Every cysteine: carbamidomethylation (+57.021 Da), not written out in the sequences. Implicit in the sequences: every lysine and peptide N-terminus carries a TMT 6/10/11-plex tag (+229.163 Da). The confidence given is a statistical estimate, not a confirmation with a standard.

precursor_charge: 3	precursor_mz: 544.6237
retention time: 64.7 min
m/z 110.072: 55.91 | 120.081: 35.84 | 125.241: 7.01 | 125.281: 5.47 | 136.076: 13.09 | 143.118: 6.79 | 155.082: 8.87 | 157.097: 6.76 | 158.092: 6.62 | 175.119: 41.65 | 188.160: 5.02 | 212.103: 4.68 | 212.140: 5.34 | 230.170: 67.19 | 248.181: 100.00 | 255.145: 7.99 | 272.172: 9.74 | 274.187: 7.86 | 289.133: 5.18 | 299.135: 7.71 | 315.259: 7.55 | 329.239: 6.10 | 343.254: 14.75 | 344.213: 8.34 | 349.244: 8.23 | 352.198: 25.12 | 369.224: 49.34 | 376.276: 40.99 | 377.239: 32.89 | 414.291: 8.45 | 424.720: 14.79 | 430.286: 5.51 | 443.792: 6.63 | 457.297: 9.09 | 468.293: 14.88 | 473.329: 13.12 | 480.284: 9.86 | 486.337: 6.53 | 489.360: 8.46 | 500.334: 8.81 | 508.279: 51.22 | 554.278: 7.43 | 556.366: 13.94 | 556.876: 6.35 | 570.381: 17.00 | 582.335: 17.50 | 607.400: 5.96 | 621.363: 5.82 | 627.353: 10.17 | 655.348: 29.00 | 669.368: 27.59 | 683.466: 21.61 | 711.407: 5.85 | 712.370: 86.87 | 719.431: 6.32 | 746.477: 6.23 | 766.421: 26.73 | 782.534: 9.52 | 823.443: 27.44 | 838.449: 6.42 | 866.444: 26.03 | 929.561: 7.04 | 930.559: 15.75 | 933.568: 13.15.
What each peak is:
m/z 175.119: y1 +R
m/z 272.172: y2 +P
m/z 369.224: y3 +P
m/z 468.293: y4 +V
m/z 582.335: y5 +N
m/z 669.368: y6 +S
m/z 766.421: y7 +P
m/z 823.443: y8 +G
m/z 377.239: b1 +F
m/z 508.279: b2 +M
m/z 655.348: b3 +F
m/z 712.370: b4 +G
m/z 866.444: b6 +PG
m/z 158.092: y1-NH3
m/z 255.145: y2-NH3
m/z 352.198: y3-NH3
m/z 554.278: y11-NH3 2+
m/z 349.244: a1
m/z 480.284: a2
m/z 627.353: a3
m/z 838.449: a6
m/z 155.082: int(GP)
m/z 212.103: int(GPG)
m/z 299.135: int(PSN)
m/z 120.081: imm(F)
m/z 230.170: whole tag
Top candidate: FMFGPGPSNVPPR
Match confidence: near certain, 99%
Formula: C73[13C]4H115N18[15N]O18S
Intensity explained: 56%
Cleavages seen: 12 of 12
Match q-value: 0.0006
Measured neutral mass: 1630.849 Da
Order taken from the database: none

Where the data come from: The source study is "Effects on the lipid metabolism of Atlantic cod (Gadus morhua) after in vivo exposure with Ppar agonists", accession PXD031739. Organism(s): Gadus morhua. Conditions of this sample: material: liver. The proteins were cleaved with trypsin. Precursors were fragmented using HCD; instrument: Q Exactive.